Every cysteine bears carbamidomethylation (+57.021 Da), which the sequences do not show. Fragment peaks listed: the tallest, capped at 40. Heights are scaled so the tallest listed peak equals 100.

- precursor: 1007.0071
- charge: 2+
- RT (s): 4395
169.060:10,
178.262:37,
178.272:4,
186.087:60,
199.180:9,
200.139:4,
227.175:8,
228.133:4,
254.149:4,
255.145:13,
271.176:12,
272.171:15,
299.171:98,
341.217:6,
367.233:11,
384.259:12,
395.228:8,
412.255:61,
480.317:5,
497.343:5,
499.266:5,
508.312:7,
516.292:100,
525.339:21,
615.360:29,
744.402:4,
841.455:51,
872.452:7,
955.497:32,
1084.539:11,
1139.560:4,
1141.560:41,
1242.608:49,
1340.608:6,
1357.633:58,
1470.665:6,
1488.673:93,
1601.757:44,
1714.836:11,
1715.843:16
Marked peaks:
- 169.060: b2-NH3
- 186.087: b2
- 199.180: internal-IL-CO
- 200.139: internal-NI-CO
- 227.175: internal-IL
- 228.133: internal-NI
- 255.145: y2-NH3
- 271.176: a3
- 272.171: y2
- 299.171: b3
- 341.217: internal-NIL
- 384.259: a4
- 395.228: b4-NH3
- 412.255: b4
- 497.343: a5
- 499.266: y4-NH3
- 508.312: b5-NH3
- 516.292: y4
- 525.339: b5
- 615.360: y5
- 744.402: y6
- 841.455: y7
- 872.452: b8
- 955.497: y8
- 1084.539: y9
- 1141.560: y10
- 1242.608: y11
- 1340.608: y12-NH3
- 1357.633: y12
- 1470.665: y13-H2O
- 1488.673: y13
- 1601.757: y14
- 1714.836: y15
- 1715.843: y15 M+1
Proposed sequence: ANILIMDTGENPEVPFPR, probability 99%
Chemical formula: C89H141N23O28S
Calculated monoisotopic mass: 2012.0037 Da
Mass error: -2.0 ppm
Bonds covered: 14 of 17
Protein: V-type proton ATPase subunit a (ATP6V0A1, A0A2I3LMH7)
Residues: 75-92
Residues whose order the peaks leave open: A1-N2, P15-F16, P17-R18

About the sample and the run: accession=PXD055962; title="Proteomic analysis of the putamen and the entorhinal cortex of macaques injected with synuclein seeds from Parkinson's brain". Sample details: organism: Papio (baboon). Peptides were produced with trypsin as the protease. Acquired on Orbitrap Fusion Lumos with HCD.